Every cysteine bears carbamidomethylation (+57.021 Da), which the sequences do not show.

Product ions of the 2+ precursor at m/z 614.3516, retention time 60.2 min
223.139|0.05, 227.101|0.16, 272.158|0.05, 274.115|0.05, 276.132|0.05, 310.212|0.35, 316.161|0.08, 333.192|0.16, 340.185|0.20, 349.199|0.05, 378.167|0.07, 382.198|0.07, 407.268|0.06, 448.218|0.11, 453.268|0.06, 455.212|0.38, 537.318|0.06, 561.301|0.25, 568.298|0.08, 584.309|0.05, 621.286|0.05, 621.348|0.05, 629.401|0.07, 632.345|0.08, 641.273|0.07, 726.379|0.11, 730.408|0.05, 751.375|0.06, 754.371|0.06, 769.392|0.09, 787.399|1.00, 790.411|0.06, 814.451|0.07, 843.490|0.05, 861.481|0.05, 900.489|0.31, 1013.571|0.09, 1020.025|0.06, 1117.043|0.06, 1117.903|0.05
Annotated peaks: 787.40 = y(6), 455.21 = int(PELD), 310.21 = b(3)-H2O, 900.49 = y(7), 561.30 = y(4), 340.19 = int(IPE), 333.19 = y(2), 227.10 = int(PE), 448.22 = y(3), 1013.57 = y(8), 769.39 = y(6)-H2O, 316.16 = y(2)-NH3, 453.27 = int(IIPE)
Assignment: LTIIPELDWK (99%)
Formula: C59H94N12O16 | Calculated mass: 1226.6911 Da | Precursor error: -2.0 ppm | Bond coverage: 6 of 9

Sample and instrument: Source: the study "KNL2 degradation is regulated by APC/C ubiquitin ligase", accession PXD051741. The sample was sourced from Arabidopsis thaliana. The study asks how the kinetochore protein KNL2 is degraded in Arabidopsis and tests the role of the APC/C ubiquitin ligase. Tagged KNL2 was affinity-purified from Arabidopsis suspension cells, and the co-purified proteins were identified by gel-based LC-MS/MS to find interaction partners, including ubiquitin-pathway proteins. The sample: extract: IgG bead affinity purification, in-gel tryptic digest. Proteolysis: trypsin. What were the spectra measured on? maXis.